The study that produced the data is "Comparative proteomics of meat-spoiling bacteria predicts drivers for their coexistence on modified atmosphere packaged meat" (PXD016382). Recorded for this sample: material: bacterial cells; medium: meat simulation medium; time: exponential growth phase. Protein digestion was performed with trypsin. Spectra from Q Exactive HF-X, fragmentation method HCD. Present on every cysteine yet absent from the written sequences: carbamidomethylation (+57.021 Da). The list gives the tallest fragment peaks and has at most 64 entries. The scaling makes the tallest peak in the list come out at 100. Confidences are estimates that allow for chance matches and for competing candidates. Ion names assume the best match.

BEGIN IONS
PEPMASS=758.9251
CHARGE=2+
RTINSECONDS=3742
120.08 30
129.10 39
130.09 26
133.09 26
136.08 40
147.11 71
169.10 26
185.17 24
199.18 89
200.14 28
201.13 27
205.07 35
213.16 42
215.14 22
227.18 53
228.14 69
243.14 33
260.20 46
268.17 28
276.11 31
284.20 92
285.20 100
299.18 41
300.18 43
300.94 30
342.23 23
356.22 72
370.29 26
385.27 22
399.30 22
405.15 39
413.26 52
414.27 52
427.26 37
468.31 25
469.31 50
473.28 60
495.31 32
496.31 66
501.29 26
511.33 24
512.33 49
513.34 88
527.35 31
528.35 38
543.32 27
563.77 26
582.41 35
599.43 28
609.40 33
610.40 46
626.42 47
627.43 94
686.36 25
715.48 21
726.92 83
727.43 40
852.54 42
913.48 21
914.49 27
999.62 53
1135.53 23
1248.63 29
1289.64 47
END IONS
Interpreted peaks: 147.11 is y1 | 260.20 is y2 | 715.48 is y7 | 852.54 is y8 | 999.62 is y9 | 205.07 is b2 | 276.11 is b3 | 405.15 is b4 | 129.10 is y1-H2O | 130.09 is y1-NH3 | 563.77 is b11-H2O²⁺ | 726.92 is prec-CH4SO²⁺ | 120.08 is Imm-F
Ranked matches:
1. M[+15.9949]GAEIFHALASILK (0.99)
Formula: C69H113N17O19S
Bonds covered: 8 of 13
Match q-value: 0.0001
Protein: Enolase (eno, A0A1D2K5L8)
Location: 181-194
Species: Brochothrix thermosphacta
Order taken from the database: M1-G2, A8-I12